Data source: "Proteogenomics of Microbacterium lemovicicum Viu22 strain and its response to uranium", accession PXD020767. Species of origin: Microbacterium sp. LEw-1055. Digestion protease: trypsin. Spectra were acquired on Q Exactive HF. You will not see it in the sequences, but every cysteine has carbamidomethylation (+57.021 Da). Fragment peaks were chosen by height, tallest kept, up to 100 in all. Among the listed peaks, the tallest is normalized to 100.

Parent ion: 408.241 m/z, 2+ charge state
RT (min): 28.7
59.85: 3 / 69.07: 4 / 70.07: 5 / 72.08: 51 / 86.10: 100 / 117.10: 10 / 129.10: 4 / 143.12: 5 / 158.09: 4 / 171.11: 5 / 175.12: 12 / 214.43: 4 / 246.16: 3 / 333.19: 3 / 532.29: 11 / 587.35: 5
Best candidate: IGIAQTGR
Probability: 95%
Modifications: none; Elemental formula: C34H62N12O11; Theoretical neutral mass: 814.4661 Da; Share of listed intensity explained: 61%; Bonds covered: 4 of 7; Observed mass: 814.467 Da; Order not fixed by the main ion series: I1-G2, A4-Q5, T6-G7
Labelled peaks: 175.12 y1, 333.19 y3, 532.29 y5, 171.11 b2, 158.09 y1-17, 143.12 a2, 86.10 L/I immonium